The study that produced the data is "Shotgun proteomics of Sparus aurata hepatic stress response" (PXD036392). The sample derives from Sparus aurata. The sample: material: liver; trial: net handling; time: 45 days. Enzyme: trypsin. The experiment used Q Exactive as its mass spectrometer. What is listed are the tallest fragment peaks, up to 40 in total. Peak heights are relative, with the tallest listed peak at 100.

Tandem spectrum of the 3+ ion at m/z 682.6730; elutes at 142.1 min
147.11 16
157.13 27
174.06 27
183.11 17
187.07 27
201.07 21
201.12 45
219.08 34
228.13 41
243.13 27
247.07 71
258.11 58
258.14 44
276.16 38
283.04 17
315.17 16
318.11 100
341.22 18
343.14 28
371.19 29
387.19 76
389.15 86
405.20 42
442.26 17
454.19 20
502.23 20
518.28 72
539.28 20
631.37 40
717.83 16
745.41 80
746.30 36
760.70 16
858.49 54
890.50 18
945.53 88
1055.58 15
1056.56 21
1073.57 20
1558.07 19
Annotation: 147.11: y1, 276.16: y2, 405.20: y3, 518.28: y4, 631.37: y5, 745.41: y6, 858.49: y7, 945.53: y8, 1073.57: y9, 247.07: b2, 318.11: b3, 389.15: b4, 502.23: b5, 746.30: b7, 258.14: y2-H2O, 387.19: y3-H2O, 1055.58: y9-H2O, 1056.56: y9-NH3, 219.08: a2, 183.11: internal SL-H2O, 187.07: internal DA, 201.12: internal SL, 228.13: internal LN, 243.13: internal IE, 258.11: internal DAA, 315.17: internal SLN, 341.22: internal LNL, 371.19: internal DAAI
Candidate: MDAAIEDLNQSLNLLEEK (prob. 0.99)
Modified residues: none; Calculated monoisotopic mass: 2044.9987 Da; Matched intensity: 83%; Bond coverage: 14 of 17; Source protein: glutathione transferase (gstt1a, A0A671X715); Precursor neutral mass: 2044.997 Da